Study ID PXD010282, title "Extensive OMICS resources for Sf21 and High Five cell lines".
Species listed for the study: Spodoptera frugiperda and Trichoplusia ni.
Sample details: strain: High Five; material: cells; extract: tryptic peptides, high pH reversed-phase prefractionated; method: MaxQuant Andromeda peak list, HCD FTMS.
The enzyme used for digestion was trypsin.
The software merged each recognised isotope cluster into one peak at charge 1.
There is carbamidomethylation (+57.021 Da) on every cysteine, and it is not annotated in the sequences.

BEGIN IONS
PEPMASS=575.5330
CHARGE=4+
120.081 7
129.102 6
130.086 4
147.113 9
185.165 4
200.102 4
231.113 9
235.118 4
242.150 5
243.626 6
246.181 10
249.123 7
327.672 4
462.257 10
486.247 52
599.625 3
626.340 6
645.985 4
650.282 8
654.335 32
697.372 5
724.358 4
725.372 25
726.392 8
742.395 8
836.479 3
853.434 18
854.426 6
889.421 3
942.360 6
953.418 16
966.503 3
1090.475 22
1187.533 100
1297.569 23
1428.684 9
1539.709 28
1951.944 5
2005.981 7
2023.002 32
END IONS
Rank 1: EFARPAAQLQPHDNFDSEVK
Posterior probability: 99%
Modified residues: none | Theoretical neutral mass: 2298.1029 Da | Share of listed intensity explained: 88% | Bonds covered: 10 of 19 | Precursor neutral mass: 2298.103 Da | Order not fixed by the main ion series: E1-F2, R4-Q8, L9-Q10, D13-N14, F15-D16, S17-E18
Peaks accounted for:
  120.081 immonium F
  129.102 y1-H2O
  130.086 y1-NH3
  147.113 y1
  200.102 AQ internal
  235.118 PH internal
  242.150 QL internal
  243.626 b4-H2O^2
  246.181 y2
  249.123 a2
  327.672 b6-H2O^2
  462.257 y4
  486.247 b4-H2O
  654.335 b6-H2O
  724.358 y6
  725.372 b7-H2O
  853.434 b8-H2O
  854.426 b8-NH3
  889.421 y16-H2O^2
  953.418 y8
  966.503 b9-H2O
  1090.475 y9
  1187.533 y10
  1297.569 y11-H2O
  1428.684 y12
  1539.709 y13-NH3
  1951.944 y17
  2005.981 y18-NH3
  2023.002 y18